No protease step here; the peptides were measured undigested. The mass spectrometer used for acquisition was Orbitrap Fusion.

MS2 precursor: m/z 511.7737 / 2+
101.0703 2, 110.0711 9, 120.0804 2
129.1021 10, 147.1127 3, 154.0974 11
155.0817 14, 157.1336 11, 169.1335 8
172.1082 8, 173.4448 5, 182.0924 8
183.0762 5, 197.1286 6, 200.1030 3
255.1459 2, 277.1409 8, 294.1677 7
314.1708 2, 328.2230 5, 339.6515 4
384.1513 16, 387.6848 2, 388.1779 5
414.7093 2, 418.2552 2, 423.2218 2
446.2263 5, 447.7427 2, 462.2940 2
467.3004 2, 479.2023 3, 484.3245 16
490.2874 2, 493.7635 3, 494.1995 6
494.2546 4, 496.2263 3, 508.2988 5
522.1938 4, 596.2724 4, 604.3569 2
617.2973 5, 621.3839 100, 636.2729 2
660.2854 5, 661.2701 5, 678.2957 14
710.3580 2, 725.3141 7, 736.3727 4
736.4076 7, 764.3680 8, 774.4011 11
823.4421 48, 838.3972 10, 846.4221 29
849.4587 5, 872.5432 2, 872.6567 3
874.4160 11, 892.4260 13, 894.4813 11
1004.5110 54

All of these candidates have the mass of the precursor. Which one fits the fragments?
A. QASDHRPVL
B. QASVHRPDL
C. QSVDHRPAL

Answer: A

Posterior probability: 0.99
Identified fragments:
a(1): 101.0703
immonium H: 110.0711
int. PV-CO: 169.1335
a(2): 172.1082
b(2)-H2O: 182.0924
b(2)-NH3: 183.0762
int. PV: 197.1286
b(2): 200.1030
int. HR: 294.1677
y(3): 328.2230
b(6)-NH3^2: 339.6515
b(4)-H2O: 384.1513
b(7)-H2O^2: 387.6848
b(7)-NH3^2: 388.1779
b(8)^2: 446.2263
y(8)^2: 447.7427
y(4)-NH3: 467.3004
y(4): 484.3245
int. HRPV: 490.2874
int. SDHR: 496.2263
b(5)-NH3: 522.1938
y(5)-NH3: 604.3569
y(5): 621.3839
b(6)-NH3: 678.2957
y(6): 736.4076
y(7): 823.4421
b(8)-NH3: 874.4160
y(8): 894.4813